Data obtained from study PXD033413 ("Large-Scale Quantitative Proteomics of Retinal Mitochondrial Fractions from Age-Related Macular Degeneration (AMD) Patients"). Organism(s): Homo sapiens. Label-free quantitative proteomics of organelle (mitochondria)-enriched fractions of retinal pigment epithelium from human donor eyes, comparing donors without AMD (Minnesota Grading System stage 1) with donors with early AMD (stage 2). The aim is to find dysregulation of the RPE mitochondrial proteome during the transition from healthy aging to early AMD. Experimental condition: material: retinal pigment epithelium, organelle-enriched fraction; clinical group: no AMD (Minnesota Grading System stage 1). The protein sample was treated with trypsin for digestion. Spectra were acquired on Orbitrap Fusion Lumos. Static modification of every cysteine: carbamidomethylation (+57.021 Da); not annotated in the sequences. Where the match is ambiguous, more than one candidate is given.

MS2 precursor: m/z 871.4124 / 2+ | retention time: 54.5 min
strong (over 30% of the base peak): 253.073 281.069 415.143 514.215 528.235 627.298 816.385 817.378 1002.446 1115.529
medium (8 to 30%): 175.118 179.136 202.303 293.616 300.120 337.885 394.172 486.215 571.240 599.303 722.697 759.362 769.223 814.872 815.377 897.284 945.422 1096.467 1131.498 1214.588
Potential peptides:
* LPSDDVIGEGPGETEAR [confident]
Modifications: none; Precursor error: -3.7 ppm; Backbone bonds with an ion: 8 of 16; Residues whose order the peaks leave open: P2-D5, P11-A16
Peak labels:
  175.12 y1
  300.12 PSD internal
  415.14 PSDD internal
  514.22 PSDDV internal
  528.24 b5
  599.30 a6
  627.30 b6
  759.36 y7
  814.87 y16++
  815.38 y16++ 13C
  816.39 y8
  945.42 y9
  1002.45 y10
  1115.53 y11
  1214.59 y12